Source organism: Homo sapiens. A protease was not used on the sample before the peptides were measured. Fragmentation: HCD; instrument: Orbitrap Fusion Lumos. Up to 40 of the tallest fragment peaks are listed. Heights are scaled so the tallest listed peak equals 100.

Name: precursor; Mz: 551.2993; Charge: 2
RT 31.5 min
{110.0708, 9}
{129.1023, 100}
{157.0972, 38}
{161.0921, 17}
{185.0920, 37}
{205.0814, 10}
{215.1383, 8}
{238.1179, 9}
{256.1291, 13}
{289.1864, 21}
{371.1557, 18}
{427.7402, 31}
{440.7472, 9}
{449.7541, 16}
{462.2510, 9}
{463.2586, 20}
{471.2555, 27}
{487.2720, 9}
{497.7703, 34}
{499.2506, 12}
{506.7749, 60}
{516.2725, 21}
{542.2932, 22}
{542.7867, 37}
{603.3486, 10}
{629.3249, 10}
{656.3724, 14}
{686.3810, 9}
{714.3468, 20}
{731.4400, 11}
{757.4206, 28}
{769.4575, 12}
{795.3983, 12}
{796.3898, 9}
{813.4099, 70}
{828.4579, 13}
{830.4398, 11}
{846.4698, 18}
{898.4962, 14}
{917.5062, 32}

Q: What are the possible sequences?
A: SPADKTNVKAA (confidence 99%)

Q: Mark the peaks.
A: 157.0972: a2+, 161.0921: y2+, 185.0920: b2+, 238.1179: b3-H2O+, 256.1291: b3+, 289.1864: y3+, 371.1557: b4+, 462.2510: b9-H2O++, 471.2555: b9++, 497.7703: b10-H2O++, 499.2506: b5+, 506.7749: b10++, 542.2932: p-H2O++, 542.7867: p-NH3++, 603.3486: y6+, 714.3468: b7+, 731.4400: y7+, 795.3983: b8-H2O+, 796.3898: b8-NH3+, 813.4099: b8+, 828.4579: y8-H2O+, 846.4698: y8+, 917.5062: y9+

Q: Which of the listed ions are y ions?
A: y2, y3, y6, y7, y8 and y9.

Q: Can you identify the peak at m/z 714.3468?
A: The peak at m/z 714.3468 is b7+: the first 7 residues (SPADKTN), charge 1+.

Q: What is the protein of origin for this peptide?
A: Hemoglobin subunit alpha (HBA1, P69905), residues 4 to 14.